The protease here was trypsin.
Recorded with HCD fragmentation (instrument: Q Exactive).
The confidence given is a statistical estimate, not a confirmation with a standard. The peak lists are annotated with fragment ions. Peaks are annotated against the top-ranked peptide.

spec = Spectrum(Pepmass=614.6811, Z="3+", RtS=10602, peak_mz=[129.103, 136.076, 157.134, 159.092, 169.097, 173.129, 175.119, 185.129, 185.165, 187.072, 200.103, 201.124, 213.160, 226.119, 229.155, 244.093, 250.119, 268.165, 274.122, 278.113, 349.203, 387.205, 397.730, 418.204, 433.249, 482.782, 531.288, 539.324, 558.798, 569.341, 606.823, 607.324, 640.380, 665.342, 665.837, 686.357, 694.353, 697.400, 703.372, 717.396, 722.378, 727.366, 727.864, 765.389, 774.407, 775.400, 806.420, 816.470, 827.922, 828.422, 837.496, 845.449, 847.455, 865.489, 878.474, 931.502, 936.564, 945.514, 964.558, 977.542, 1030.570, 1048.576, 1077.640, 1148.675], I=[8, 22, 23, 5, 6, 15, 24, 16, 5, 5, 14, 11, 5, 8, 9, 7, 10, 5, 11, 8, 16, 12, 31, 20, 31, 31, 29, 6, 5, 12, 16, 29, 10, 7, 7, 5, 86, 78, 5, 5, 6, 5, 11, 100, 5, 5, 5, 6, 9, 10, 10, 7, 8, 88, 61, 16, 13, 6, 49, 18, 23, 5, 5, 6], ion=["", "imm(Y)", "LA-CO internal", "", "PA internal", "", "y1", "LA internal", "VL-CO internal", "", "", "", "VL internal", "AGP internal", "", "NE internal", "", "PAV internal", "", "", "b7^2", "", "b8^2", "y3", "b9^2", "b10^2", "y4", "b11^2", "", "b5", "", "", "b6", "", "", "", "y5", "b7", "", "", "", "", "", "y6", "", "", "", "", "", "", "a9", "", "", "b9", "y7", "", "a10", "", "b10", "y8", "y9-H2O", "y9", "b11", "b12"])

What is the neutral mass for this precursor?
Subtract 1.00728 from the m/z and multiply the result by 3: 1841.021 Da.

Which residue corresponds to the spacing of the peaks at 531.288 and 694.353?
The two peaks differ by 163.065; this matches tyrosine (Y), residue mass 163.063.

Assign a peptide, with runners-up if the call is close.
  RIEAVAGPAVLAYLNER, 99%

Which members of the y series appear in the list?
y1, y3, y4, y5, y6, y7, y8 and y9.